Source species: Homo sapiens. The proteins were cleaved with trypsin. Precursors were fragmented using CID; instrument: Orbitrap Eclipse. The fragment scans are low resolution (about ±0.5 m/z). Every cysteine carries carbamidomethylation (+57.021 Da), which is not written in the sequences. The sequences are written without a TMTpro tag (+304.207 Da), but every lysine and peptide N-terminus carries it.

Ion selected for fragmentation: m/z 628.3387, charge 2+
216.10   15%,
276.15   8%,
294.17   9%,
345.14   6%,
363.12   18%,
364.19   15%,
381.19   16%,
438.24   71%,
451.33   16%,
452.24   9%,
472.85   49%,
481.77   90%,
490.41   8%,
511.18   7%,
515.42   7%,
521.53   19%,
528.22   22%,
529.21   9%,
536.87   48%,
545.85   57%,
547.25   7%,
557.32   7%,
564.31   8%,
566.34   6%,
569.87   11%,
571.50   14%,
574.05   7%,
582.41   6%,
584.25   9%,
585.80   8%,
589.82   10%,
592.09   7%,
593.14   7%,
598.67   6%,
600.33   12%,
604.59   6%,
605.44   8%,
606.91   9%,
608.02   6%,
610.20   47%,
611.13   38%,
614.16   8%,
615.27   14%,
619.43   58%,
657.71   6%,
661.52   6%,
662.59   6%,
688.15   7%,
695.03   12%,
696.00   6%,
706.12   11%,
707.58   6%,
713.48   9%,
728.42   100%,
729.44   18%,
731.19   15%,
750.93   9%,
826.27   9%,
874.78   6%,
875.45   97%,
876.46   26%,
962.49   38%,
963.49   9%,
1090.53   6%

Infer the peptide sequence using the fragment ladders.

The precursor is at m/z 628.3387, its charge is 2+, and its neutral mass is 1254.663 Da.

y series, C-terminal end first, starting from the mass of water plus a proton (19.018):
y2 294.17: +275.15 = a gap that fits C(+57.02) + D, or F + Q, or M(+15.99) + Q (order open)
y3 381.19: +87.02 = S
y4 528.22: +147.03 = F
From the final y ion to the full peptide (MH+): 727.45 = a gap that this step does not resolve

b ions: N-terminus first, starting mass one proton (1.007):
b1 452.24: +451.23 = F with the terminal +304.21
b2 615.27: +163.03 = Y
b3 728.42: +113.15 = L/I
b4 875.45: +147.03 = F
b5 962.49: +87.04 = S
b6 1090.53: +128.04 = Q
Subtract the last b ion from the whole peptide (MH+, less water): 147.13 = F

FYIFSQF matches; calculated mass 1254.661 Da. The masses do not tell L from I, so that choice is not read from the ladders.

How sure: very high, 99%
Peaks accounted for: y2-H2O 276.15 | y2 294.17 | y3-H2O 363.12 | y3 381.19 | b1 452.24 | y4-NH3 511.18 | y4 528.22 | y4 13C 529.21 | b2 615.27 | precursor-H2O++ 619.43 | b3 728.42 | b3 13C 729.44 | b4 875.45 | b4 13C 876.46 | b5 962.49 | b5 13C 963.49 | b6 1090.53